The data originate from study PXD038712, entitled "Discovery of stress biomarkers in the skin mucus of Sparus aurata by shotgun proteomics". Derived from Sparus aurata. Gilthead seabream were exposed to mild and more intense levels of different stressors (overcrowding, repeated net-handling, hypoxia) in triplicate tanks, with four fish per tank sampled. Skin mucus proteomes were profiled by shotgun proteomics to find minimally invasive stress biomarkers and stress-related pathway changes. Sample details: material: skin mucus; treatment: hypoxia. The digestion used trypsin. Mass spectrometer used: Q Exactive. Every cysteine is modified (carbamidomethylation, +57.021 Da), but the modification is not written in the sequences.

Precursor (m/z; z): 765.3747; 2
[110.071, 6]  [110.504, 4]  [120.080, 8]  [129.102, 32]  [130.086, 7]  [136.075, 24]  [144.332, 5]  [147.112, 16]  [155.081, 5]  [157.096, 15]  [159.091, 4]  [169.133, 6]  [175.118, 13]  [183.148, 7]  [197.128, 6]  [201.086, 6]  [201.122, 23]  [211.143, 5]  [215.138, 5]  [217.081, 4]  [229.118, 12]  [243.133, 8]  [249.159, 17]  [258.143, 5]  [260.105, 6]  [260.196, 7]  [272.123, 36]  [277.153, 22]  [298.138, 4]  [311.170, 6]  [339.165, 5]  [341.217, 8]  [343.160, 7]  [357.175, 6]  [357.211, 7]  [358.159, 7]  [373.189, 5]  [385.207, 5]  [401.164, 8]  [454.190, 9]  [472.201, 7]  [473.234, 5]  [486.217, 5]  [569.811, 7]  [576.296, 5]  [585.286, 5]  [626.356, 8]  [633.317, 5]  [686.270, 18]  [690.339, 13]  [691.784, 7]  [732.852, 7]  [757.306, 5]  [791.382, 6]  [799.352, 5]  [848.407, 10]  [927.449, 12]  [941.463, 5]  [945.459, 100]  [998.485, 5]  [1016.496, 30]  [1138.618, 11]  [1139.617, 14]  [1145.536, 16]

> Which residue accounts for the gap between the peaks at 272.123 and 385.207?
Between the peaks lies a gap of 113.084, matching leucine or isoleucine (L/I), for which the residue mass is 113.084.

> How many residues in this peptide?
Residue count: 17.

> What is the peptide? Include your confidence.
GVDIEAPGTGGGGSDLK
Conf.: 0.99

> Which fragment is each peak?
a2: 129.102
y1-NH3: 130.086
y1: 147.112
PG internal: 155.081
b2: 157.096
EA internal: 201.086
DI-CO internal: 201.122
IE-CO internal: 215.138
DI internal: 229.118
IE internal: 243.133
y2: 260.196
b3: 272.123
EAP internal: 298.138
y3-H2O: 357.211
DIE internal: 358.159
b4: 385.207
y11++: 473.234
y6: 576.296
b6: 585.286
y7: 633.317
y8: 690.339
y9: 791.382
y10: 848.407
y11-H2O: 927.449
y11: 945.459
y12-H2O: 998.485
y12: 1016.496
y13: 1145.536

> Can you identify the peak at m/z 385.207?
The signal at m/z 385.207 corresponds to b4, namely the first 4 residues (GVDI), charge 1+.

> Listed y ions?
y1, y2, y6, y7, y8, y9, y10, y11, y12 and y13.